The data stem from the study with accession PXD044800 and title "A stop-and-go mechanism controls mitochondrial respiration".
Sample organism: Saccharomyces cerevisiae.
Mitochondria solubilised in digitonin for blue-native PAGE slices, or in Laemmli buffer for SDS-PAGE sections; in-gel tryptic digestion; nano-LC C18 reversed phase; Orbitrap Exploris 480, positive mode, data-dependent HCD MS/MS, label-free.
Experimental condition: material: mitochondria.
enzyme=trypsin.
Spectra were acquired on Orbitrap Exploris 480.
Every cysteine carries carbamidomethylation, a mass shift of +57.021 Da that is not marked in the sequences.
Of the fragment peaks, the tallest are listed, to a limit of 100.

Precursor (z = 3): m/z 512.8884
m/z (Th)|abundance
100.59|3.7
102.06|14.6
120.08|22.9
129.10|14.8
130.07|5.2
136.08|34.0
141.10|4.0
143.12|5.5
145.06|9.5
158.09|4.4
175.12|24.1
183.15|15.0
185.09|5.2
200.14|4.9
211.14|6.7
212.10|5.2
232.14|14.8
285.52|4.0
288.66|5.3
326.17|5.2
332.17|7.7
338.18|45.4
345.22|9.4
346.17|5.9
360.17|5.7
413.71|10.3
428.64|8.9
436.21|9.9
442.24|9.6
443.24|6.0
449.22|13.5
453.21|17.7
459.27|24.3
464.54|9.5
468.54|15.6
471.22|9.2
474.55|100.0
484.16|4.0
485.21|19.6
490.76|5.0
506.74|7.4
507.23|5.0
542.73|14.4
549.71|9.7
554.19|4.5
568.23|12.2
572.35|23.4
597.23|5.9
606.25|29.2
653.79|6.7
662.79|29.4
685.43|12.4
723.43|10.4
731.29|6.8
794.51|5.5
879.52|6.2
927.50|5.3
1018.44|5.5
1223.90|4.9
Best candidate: DPIIIESYDDYR, carrying a calcium ion in place of two protons (+37.947 Da) at an undetermined site - 90%
Source protein: Cytochrome c oxidase subunit 4, mitochondrial (COX4, P04037) | Location: 96-107 | Species: Saccharomyces cerevisiae | Observed mass: 1535.643 Da
Peak annotations: 136.08 Imm-Y, 158.09 y1-17, 175.12 y1, 185.09 a2, 326.17 b3, 338.18 y2, 453.21 y3, 474.55 y11(3+), 484.16 y7-18(2+), 549.71 y8(2+), 568.23 y4, 606.25 y9(2+), 653.79 y10-18(2+), 662.79 y10(2+), 731.29 y5